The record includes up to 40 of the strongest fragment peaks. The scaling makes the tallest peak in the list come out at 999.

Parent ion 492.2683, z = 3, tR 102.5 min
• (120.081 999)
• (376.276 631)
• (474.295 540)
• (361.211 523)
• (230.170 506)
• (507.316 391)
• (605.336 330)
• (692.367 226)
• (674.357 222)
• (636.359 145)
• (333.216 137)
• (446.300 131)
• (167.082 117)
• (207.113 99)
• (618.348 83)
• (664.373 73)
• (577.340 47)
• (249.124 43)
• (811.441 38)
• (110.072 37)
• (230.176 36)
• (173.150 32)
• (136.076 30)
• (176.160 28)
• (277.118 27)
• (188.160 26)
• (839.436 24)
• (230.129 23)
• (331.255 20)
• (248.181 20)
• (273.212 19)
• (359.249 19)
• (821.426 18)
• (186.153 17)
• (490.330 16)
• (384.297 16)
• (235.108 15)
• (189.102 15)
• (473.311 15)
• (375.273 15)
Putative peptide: (tmt)-MIMSFEMK(tmt) - 0.99
PTMs: a TMT 6/10/11-plex tag on the N-terminus and a TMT 6/10/11-plex tag on K8; Precursor error: +2.1 ppm; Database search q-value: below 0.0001; Source protein: U2 snRNP-associated SURP motif-containing protein (U2SURP, O15042); Residues: 342-349; Species: Homo sapiens; Neutral mass: 1473.783 Da; Stretches of unproven order: none
Peak annotations:
- immonium F, 120.081
- int. SF-CO, 207.113
- whole tag, 230.170
- int. SF, 235.108
- int. FE-CO, 249.124
- int. FE, 277.118
- a(1)+, 333.216
- y(1)-NH3+, 359.249
- b(1)+, 361.211
- y(1)+, 376.276
- a(2)+, 446.300
- b(2)+, 474.295
- y(2)+, 507.316
- a(3)+, 577.340
- b(3)+, 605.336
- y(3)-H2O+, 618.348
- y(3)+, 636.359
- a(4)+, 664.373
- b(4)-H2O+, 674.357
- b(4)+, 692.367
- a(5)+, 811.441
- b(5)-H2O+, 821.426
- b(5)+, 839.436

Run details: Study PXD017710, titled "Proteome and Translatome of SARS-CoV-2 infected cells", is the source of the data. The sample originates from Homo sapiens. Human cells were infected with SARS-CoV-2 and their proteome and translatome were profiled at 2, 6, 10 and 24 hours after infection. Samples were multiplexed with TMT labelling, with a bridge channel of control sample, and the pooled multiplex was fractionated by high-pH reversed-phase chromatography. Recorded for this sample: run type: fraction series; material: cells; fraction: 7. Proteins were cut into peptides with trypsin. The fragmentation method was HCD, and the measurements were made on Q Exactive HF.